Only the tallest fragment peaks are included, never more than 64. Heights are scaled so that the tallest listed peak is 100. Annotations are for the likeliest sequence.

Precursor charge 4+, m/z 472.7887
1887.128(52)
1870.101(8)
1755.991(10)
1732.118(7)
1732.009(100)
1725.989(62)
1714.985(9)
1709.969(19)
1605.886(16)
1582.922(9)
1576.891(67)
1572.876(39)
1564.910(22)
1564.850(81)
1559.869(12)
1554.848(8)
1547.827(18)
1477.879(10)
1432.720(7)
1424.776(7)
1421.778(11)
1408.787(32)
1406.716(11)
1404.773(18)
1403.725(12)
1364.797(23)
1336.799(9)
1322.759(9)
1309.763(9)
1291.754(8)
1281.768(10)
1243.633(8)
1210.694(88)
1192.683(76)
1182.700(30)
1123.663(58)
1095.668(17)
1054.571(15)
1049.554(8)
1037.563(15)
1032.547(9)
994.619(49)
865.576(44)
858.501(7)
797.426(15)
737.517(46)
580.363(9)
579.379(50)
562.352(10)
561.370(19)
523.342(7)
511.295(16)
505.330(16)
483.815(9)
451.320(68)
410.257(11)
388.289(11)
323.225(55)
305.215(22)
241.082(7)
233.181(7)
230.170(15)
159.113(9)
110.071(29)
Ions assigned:
mz,ion
451.320,y1 +K(tmtpro)
579.379,y2 +Q
737.517,b1 +(tmtpro)-K(tmtpro)
865.576,b2 +Q
994.619,b3 +E
1123.663,b4 +E
1210.694,b5 +S
1309.763,b6 +V
561.370,y2-H2O
562.352,y2-NH3
1192.683,b5-H2O
1291.754,b6-H2O
1095.668,a4
1182.700,a5
1281.768,a6
305.215,intact tag
ID: (tmtpro)-K(tmtpro)QEESVQK(tmtpro) [high]
Monoisotopic mass: 1887.1247 Da | Precursor mass error: +0.5 ppm | Intensity explained: 38% | Organism: Rattus norvegicus | Residues the ladder does not order: none

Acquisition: The biological material was derived from Rattus norvegicus. Experimental condition: material: hippocampus; time: young adult (8 weeks old at start); tmt mix: ethanol gavage and water gavage rats; fraction: 4. enzyme=trypsin. Instrument: Q Exactive HF.